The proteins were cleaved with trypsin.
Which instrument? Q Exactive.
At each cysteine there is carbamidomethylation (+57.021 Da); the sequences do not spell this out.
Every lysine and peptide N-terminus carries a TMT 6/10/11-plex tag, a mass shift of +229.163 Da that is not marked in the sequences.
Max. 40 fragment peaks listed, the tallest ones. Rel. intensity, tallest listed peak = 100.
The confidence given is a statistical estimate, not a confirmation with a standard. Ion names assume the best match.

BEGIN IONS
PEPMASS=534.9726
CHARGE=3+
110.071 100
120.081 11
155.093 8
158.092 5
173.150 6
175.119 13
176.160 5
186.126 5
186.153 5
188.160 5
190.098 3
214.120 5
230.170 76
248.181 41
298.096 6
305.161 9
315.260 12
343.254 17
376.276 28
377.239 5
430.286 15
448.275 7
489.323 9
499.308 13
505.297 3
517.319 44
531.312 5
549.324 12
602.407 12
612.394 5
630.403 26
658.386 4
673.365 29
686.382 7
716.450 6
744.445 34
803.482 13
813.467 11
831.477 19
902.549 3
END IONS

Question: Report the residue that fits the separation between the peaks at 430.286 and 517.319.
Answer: A residue mass of 87.032, that of serine (S), matches the observed gap of 87.033.

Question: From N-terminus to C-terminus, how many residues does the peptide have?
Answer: Number of residues: 10.

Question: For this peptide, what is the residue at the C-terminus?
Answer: Lysine, i.e. K.

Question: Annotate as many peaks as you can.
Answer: 110.07 is imm H, 230.17 is intact tag, 298.10 is internal HC, 315.26 is a1+, 343.25 is b1+, 376.28 is y1+, 430.29 is b2+, 489.32 is a3+, 499.31 is b3-H2O+, 517.32 is b3+, 602.41 is a4+, 612.39 is b4-H2O+, 630.40 is b4+, 673.37 is y3+, 716.45 is a5+, 744.45 is b5+, 803.48 is a6+, 813.47 is b6-H2O+, 831.48 is b6+

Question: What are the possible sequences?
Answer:
  ISSLNSVHCK, confident, 99%

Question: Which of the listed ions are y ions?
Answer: y1 and y3.